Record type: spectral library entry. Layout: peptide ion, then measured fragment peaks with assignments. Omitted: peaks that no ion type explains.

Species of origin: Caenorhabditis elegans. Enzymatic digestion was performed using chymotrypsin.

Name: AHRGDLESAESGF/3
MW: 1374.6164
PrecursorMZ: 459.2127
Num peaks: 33
120.081 946 imm. F
131.082 54 int(SA-CO)
145.061 48 int(SG)
159.077 79 int(SA)
166.087 999 y(1)
173.092 22 int(AE-CO)
181.109 27 a(2)
199.072 120 int(ES-H2O)
201.087 56 int(AE)
205.097 22 y(2)-H2O
209.104 87 b(2)
217.082 51 int(ES)
223.108 308 y(2)
270.109 65 int(ESA-H2O)
288.120 39 int(ESA)
310.141 22 y(3)
365.206 39 b(3)
466.216 25 int(HRGD)
537.255 524 b(5)
622.343 114 a(6)
650.339 322 b(6)
751.387 196 a(7)
761.371 32 b(7)-H2O
762.359 24 b(7)-NH3
779.382 615 b(7)
838.418 131 a(8)
848.403 795 b(8)-H2O
866.414 666 b(8)
909.456 285 a(9)
919.441 255 b(9)-H2O
937.451 305 b(9)
1038.495 31 a(10)
1066.491 34 b(10)
Conf.: 0.99

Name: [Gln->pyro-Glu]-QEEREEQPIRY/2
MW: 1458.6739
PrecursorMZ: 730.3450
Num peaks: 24
136.076 108 imm. Y
182.081 103 y(1)
241.082 212 b(2)
321.157 216 y(2)-NH3
338.184 194 y(2)
367.245 85 int(PIR)
509.200 123 b(4)-NH3
526.228 144 b(4)
545.788 392 y(8)^2+
548.321 499 y(4)
638.241 96 b(5)-NH3
655.271 185 b(5)
676.380 330 y(5)
721.337 112 parent-H2O^2+
756.318 122 a(6)
784.314 681 b(6)
805.424 199 y(6)
884.375 226 a(7)
912.371 999 b(7)
934.465 251 y(7)
1094.515 368 a(9)
1122.511 245 b(9)
1219.614 306 y(9)
1278.615 244 b(10)
Conf.: 0.99

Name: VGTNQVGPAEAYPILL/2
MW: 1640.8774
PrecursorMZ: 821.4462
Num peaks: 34
136.076 716 imm. Y
183.149 982 int(PI-CO)
211.144 999 int(PI)
227.176 76 y(2)-H2O
243.109 96 int(NQ)
245.186 551 y(2)
261.124 87 int(YP)
298.140 180 int(PAE)
324.229 374 int(PIL)
344.158 46 int(TNQ)
355.162 174 b(4)-NH3
369.178 135 int(PAEA)
372.188 57 b(4)
374.209 69 int(YPI)
455.324 365 y(4)
482.238 68 b(5)-H2O
483.221 213 b(5)-NH3
500.248 264 b(5)
532.241 97 int(PAEAY)
571.323 48 a(6)
581.306 83 b(6)-H2O
582.290 203 b(6)-NH3
599.317 302 b(6)
618.388 51 y(5)
638.327 96 b(7)-H2O
656.339 161 b(7)
824.428 127 b(9)
935.460 85 b(10)-H2O
953.471 471 b(10)
1006.498 211 b(11)-H2O
1024.509 929 b(11)
1159.577 56 a(12)
1169.560 225 b(12)-H2O
1187.570 577 b(12)
Conf.: 0.99